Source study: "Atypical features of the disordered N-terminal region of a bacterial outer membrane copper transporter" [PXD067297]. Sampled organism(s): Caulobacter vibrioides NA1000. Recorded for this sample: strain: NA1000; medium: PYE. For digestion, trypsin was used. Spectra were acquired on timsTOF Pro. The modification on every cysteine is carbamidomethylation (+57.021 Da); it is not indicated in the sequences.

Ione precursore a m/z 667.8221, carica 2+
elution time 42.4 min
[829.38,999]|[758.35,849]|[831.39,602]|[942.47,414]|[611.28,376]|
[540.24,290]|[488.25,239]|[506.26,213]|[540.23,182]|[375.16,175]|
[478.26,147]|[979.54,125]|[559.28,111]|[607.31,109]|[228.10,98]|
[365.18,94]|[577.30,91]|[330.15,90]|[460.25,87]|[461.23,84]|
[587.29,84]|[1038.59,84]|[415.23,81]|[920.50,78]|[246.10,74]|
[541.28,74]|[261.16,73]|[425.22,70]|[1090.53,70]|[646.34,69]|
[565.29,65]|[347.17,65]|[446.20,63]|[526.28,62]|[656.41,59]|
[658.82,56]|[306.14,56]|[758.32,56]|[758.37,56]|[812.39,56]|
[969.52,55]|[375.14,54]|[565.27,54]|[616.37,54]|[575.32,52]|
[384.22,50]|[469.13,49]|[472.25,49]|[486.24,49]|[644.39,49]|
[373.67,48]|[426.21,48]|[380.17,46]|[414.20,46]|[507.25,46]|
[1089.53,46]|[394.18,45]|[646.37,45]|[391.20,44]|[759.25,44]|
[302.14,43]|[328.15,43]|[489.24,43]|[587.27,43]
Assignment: SGTFLAFADYSR
Assignment confidence: 99%
Modified residues: none; Elemental formula: C61H87N15O19; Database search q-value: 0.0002; Termini: one end was not made by the enzyme
Labelled peaks: 228.10: b3-H2O; 246.10: b3; 375.16: b4-H2O; 425.22: y3; 478.26: a5; 488.25: b5-H2O; 506.26: b5; 540.24: y4; 559.28: b6-H2O; 577.30: b6; 587.29: y10-NH3²⁺; 611.28: y5; 658.82: prec-H2O²⁺; 758.35: y6; 829.38: y7; 942.47: y8; 1089.53: y9